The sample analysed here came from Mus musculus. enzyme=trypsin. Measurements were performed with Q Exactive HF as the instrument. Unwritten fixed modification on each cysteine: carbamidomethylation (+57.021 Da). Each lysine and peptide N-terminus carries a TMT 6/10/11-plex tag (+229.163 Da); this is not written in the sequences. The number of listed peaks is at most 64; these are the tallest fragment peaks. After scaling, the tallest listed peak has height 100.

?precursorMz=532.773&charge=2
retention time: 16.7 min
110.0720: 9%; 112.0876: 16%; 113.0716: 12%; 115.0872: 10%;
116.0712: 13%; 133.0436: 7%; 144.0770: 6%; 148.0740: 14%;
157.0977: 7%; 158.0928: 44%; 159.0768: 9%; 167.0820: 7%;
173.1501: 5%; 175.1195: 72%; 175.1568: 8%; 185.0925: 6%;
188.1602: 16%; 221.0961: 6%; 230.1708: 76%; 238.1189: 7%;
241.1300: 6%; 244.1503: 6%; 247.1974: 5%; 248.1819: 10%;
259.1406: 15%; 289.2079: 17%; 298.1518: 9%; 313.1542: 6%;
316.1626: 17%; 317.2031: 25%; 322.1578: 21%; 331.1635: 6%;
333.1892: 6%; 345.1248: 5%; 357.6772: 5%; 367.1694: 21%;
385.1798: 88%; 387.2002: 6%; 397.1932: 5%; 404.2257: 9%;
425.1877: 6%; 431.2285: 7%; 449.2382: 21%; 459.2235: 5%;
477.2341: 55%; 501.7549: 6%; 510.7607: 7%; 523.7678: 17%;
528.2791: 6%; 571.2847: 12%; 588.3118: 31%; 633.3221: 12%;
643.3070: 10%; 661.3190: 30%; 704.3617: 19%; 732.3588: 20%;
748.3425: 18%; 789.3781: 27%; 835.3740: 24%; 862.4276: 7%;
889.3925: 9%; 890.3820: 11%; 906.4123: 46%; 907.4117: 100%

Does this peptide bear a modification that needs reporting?
The answer is no.

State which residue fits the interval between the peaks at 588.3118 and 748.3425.
Peak-to-peak difference 160.0307; matches cysteine (C) with carbamidomethylation, residue mass 160.0306.

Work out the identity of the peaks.
230.1708 tag ion, 175.1195 y1, 477.2341 b2, 158.0928 y1-NH3, 588.3118 y6, 661.3190 b4, 789.3781 b6, 317.2031 b1, 449.2382 a2, 732.3588 b5, 704.3617 a5, 748.3425 y7, 289.2079 a1, 523.7678 precursor-H2O^2+, 316.1626 y3-NH3, 112.0876 R-NH3 immonium, 259.1406 y2-NH3, 633.3221 a4, 571.2847 y6-NH3, 643.3070 b4-H2O, 404.2257 y4, 159.0768 int SA, 133.0436 C(cam) immonium, 167.0820 int PS-H2O, 157.0977 int PS-CO, 185.0925 int PS, 387.2002 y4-NH3, 313.1542 int PSAG, 333.1892 y3, 459.2235 b2-H2O, 345.1248 int CPS

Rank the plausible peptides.
SCPSAGTR (almost certain, 99%)

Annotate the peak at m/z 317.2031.
Identity of m/z 317.2031: b1 - the first residue (S), charge 1+.

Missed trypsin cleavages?
No missed sites.

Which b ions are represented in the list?
b1, b2, b4, b5 and b6.